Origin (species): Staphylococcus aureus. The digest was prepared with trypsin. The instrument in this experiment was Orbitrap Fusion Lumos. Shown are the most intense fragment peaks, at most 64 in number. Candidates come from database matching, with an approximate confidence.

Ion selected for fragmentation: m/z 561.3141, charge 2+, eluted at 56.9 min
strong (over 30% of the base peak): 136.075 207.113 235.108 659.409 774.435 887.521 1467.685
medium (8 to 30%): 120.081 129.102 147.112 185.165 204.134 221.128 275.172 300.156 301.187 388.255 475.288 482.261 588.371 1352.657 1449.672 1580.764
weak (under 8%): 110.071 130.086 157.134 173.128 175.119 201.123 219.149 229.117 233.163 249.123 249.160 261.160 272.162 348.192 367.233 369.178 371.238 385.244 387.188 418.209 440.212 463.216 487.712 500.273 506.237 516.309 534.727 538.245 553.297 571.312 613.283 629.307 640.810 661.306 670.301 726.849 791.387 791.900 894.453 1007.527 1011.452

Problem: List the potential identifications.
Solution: AYIDAISIAGK, 0.99

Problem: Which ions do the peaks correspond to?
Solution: y1-H2O (129.10), y1-NH3 (130.09), Y immonium (136.08), y1 (147.11), IS-CO internal (173.13), IS internal (201.12), y2 (204.13), a2 (207.11), ID internal (229.12), b2 (235.11), AIS internal (272.16), y3 (275.17), IDA internal (300.16), b3 (348.19), AISI internal (385.24), DAIS internal (387.19), y4 (388.26), b4 (463.22), y5 (475.29), y6 (588.37), y7 (659.41), y8 (774.44), y9 (887.52)

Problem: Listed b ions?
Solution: b2, b3 and b4.

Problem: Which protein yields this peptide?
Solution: FMN-dependent NADH:quinone oxidoreductase (azoR, Q932K5), residues 110 to 120.

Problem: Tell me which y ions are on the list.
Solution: y1, y2, y3, y4, y5, y6, y7, y8 and y9.